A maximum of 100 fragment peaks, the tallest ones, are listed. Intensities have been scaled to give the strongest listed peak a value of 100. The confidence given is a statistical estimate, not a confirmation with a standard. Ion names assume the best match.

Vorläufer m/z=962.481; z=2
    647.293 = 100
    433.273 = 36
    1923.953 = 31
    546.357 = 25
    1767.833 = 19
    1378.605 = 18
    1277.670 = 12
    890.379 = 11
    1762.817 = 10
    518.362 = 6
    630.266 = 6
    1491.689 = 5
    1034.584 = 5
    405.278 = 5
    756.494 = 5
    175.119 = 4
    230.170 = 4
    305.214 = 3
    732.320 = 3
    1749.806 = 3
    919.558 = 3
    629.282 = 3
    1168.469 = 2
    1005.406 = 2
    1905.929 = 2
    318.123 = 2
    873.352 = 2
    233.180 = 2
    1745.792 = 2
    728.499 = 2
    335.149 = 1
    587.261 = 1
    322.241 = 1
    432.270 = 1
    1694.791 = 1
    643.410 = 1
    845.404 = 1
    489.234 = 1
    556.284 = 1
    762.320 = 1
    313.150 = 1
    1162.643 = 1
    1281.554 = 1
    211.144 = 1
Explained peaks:
175.12 y1
335.15 y2
647.29 y5
762.32 y6
890.38 y7
1005.41 y8
1168.47 y9
1281.55 y10
1378.61 y11
1491.69 y12
433.27 b1
546.36 b2
643.41 b3
756.49 b4
919.56 b5
1034.58 b6
1162.64 b7
1277.67 b8
318.12 y2-NH3
629.28 y5-H2O
630.27 y5-NH3
873.35 y7-NH3
405.28 a1
518.36 a2
728.50 a4
1923.95 parent
211.14 int(LP)
313.15 int(PSQ)
489.23 int(PLYD)
732.32 int(PLYDQD)
305.21 cleaved tag
Suggested sequence: [+304.2071]-QLPLYDQDPSQC[+57.0215]R, 99%
Modified residues: a TMTpro tag on the N-terminus and carbamidomethylation on C12 | Elemental formula: C76[13C]7H131N21[15N]2O27S | Theoretical neutral mass: 1922.9481 Da | Cleavages seen: 10 of 12 | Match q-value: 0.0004 | Protein: LIM and cysteine-rich domains protein 1 (LMCD1, A0A9F2W8G5) | Protein positions: 155-167

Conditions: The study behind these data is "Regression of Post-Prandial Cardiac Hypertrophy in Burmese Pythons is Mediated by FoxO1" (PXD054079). The biological source of the sample is Python bivittatus. The sample: material: heart ventricle tissue; mixed: pooled feeding timepoints (TMT multiplex). Proteolysis was carried out with trypsin. The instrument used was Q Exactive HF-X. The software merged each recognised isotope cluster into one peak at charge 1.